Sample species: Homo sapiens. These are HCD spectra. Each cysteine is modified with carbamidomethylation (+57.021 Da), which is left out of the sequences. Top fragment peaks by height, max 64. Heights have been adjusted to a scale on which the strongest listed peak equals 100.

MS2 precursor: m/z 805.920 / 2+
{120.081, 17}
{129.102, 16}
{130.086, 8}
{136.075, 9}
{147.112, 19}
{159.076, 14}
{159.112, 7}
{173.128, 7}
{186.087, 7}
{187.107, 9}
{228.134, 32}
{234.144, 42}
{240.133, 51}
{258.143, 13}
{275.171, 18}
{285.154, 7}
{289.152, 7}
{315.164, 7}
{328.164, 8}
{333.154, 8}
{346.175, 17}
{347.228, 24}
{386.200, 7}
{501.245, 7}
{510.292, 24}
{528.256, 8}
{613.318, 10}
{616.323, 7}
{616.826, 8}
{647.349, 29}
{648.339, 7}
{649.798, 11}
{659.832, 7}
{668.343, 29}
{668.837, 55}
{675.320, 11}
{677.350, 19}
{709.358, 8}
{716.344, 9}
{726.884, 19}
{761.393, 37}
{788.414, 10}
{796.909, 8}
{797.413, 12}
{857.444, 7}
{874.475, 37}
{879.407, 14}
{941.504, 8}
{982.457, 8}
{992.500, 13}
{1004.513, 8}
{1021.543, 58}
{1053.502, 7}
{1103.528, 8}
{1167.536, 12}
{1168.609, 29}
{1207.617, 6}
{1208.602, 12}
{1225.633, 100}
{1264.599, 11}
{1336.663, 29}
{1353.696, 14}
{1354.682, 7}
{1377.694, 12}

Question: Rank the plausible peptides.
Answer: ASVQGFFLNHYLSK - high, 99%

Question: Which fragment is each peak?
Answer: {"120.081": "F immonium", "129.102": "y1-H2O+", "130.086": "y1-NH3+", "136.075": "Y immonium", "147.112": "y1+", "159.076": "b2+", "159.112": "internal SV-CO", "186.087": "internal QG", "187.107": "internal SV", "228.134": "internal VQ", "234.144": "y2+", "240.133": "b3-H2O+", "258.143": "b3+", "285.154": "internal VQG", "315.164": "internal SVQ", "333.154": "internal QGF", "347.228": "y3+", "386.200": "b4+", "501.245": "internal HYLS", "510.292": "y4+", "528.256": "internal LNHY", "613.318": "y10++", "647.349": "y5+", "668.343": "y11-H2O++", "668.837": "y11-NH3++", "677.350": "y11++", "726.884": "y12++", "761.393": "y6+", "796.909": "prec-H2O++", "797.413": "prec-H2O++ iso1", "857.444": "y7-NH3+", "874.475": "y7+", "1004.513": "y8-NH3+", "1021.543": "y8+", "1168.609": "y9+", "1207.617": "y10-H2O+", "1208.602": "y10-NH3+", "1225.633": "y10+", "1264.599": "b11+", "1336.663": "y11-NH3+", "1353.696": "y11+", "1377.694": "b12+"}

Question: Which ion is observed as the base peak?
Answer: The ion at m/z 1225.633 is y10+, corresponding to the last 10 residues (GFFLNHYLSK), charge 1+.